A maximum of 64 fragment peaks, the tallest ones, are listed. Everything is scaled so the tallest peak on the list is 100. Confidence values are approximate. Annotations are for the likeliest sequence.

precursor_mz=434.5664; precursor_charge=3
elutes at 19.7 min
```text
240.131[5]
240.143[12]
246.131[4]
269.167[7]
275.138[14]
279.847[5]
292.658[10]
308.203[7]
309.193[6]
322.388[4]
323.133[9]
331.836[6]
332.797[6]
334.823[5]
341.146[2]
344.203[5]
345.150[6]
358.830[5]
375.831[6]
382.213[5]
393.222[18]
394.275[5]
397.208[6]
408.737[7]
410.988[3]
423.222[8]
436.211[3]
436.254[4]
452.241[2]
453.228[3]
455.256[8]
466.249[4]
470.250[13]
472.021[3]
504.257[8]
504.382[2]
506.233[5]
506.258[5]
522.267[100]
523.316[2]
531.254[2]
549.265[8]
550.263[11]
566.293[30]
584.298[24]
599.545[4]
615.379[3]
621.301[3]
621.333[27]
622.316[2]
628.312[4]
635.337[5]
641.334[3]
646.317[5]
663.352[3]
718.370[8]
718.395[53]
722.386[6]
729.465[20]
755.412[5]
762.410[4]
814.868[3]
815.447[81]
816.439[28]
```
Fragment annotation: y(3) +AFR 393.222, y(4) +E 522.267, y(5) +V 621.333, y(6) +P 718.395, y(7) +P 815.447, b(5) 584.298, b(5)^2 292.658, y(4)-18 504.257, b(3)-18 341.146, b(5)-18 566.293, b(6)-18 663.352, b(7)-18 762.410, int. PVEA 397.208, int. PPVE 423.222, int. PPVEAF 641.334
Sequence: ETQKPPVEAFR 99%
Modifications: none; Molecular formula: C58H92N16O18; Monoisotopic mass: 1300.6776 Da; Precursor mass error: -0.1 ppm; Explained intensity: 55%; Source protein: Imidazolonepropionase (hutI, Q579E7); Protein positions: 297-307; Residues the ladder does not order: E1-K4, A9-R11

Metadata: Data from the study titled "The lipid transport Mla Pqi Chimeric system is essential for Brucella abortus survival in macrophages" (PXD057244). The sample was prepared from Brucella abortus. Digestion: trypsin. The mass spectrometer was timsTOF Pro.